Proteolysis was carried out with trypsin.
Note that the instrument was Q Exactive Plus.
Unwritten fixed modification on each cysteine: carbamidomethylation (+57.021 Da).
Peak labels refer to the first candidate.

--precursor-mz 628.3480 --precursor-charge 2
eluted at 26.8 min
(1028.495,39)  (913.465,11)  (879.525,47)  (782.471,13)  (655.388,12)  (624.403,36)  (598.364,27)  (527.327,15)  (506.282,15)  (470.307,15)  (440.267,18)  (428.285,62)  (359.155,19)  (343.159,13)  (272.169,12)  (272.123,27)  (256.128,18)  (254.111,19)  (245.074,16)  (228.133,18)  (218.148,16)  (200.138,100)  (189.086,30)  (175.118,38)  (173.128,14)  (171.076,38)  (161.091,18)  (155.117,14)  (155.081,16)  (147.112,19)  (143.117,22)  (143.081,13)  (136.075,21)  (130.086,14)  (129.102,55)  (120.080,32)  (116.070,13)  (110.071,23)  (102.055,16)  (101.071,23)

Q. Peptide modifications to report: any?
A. None.

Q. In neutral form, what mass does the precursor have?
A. From (m/z − 1.00728) × 2 we get 1254.681 Da.

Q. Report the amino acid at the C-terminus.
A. K = lysine.

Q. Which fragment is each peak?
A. 147.112 y1; 218.148 y2; 428.285 y4; 624.403 y6; 782.471 y8; 879.525 y9; 440.267 y9 2+; 189.086 b2; 129.102 y1-H2O; 130.086 y1-NH3; 200.138 y2-H2O; 171.076 b2-H2O; 272.123 b3-H2O; 359.155 b4-H2O; 161.091 a2; 256.128 internal-PGT; 343.159 internal-TSPG

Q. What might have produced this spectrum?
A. STTSPGTPVPIAK
Confidence in the match: firm, 99%

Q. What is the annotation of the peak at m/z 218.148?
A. m/z 218.148 is assigned as y2, that is, the last 2 residues (AK), charge 1+.

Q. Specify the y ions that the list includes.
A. y1, y2, y4, y6, y8 and y9.